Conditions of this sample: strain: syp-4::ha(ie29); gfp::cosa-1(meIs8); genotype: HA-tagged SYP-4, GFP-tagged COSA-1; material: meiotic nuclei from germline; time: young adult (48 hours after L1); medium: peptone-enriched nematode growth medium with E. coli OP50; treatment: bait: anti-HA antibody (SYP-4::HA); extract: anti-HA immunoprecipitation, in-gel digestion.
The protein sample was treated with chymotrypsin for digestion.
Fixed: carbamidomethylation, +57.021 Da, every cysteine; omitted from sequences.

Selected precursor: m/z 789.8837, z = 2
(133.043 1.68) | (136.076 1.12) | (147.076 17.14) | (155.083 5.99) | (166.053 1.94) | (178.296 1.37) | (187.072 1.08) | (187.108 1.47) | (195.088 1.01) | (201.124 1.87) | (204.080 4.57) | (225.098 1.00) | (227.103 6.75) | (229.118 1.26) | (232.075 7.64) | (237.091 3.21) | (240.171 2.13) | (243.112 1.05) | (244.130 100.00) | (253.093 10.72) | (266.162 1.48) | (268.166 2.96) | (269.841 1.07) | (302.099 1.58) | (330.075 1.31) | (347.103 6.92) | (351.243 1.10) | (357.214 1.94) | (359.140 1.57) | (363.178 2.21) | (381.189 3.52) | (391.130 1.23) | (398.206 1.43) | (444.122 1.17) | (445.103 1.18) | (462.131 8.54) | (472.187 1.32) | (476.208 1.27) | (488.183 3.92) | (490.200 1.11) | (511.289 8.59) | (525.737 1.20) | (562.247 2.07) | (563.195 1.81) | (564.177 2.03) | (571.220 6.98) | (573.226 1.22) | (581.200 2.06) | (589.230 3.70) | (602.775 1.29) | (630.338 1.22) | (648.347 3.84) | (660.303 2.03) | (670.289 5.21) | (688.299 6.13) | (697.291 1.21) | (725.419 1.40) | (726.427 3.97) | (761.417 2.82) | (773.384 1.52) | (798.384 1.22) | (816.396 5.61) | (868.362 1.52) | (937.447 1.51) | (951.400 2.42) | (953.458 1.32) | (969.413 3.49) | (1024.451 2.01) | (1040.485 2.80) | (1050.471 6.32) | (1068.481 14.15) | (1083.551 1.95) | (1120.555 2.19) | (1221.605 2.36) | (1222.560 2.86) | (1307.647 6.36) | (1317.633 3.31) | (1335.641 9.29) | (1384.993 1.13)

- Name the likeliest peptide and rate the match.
  DHKPTCETVPGLPQ, near certain

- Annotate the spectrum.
  147.076,y1
244.130,y2
357.214,y3
511.289,y5
253.093,b2
381.189,b3
868.362,b7
969.413,b8
1068.481,b9
1222.560,b11
1335.641,b12
227.103,y2-NH3
363.178,b3-H2O
951.400,b8-H2O
476.208,b8-H2O^2+
1050.471,b9-H2O
525.737,b9-H2O^2+
602.775,b11-H2O^2+
1317.633,b12-H2O
225.098,a2
1040.485,a9
1307.647,a12
155.083,PG internal
201.124,TV internal
266.162,HK internal
268.166,PGL internal
359.140,PTC internal
391.130,TCE internal
488.183,PTCE internal
490.200,CETV internal
589.230,PTCET internal
688.299,PTCETV internal
133.043,imm(C(cam))

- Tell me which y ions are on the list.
  y1, y2, y3 and y5.

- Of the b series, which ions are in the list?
  b2, b3, b7, b8, b9, b11 and b12.

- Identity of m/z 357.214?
  The ion observed at m/z 357.214 is y3. It represents the last 3 residues (LPQ), charge 1+.